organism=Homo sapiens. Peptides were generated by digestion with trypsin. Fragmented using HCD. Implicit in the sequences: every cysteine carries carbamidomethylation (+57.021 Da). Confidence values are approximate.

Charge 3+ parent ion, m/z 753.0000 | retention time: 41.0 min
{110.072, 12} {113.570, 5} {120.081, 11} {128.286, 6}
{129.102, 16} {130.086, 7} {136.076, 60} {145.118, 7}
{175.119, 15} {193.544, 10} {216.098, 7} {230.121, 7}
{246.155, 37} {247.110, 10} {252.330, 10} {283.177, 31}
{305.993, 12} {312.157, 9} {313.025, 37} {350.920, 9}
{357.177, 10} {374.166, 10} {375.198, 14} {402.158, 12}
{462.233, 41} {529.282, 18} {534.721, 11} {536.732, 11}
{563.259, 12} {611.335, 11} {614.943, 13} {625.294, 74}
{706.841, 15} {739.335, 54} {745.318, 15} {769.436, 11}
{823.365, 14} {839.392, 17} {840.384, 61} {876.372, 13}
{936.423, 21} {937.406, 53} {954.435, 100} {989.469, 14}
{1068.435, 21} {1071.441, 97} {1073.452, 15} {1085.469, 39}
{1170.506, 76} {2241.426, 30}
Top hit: (+42.01)-YYVPSYEEVMNTNYSEAR (confidence 99%)
Modifications: acetylation on the N-terminus; Elemental formula: C100H141N23O35S; Monoisotopic mass: 2255.9681 Da; Taxon: Homo sapiens; Stretches of unproven order: Y1-E8
Matched peaks: 954.44: y8; 625.29: y5; 840.38: y7; 136.08: imm Y; 739.34: y6; 937.41: y8-NH3; 462.23: y4; 1085.47: y9; 246.16: y2; 936.42: y8-H2O; 1068.44: y9-NH3; 1073.45: b8; 175.12: y1; 375.20: y3; 823.37: y7-NH3; 534.72: y9-NH3^2; 216.10: internal-NT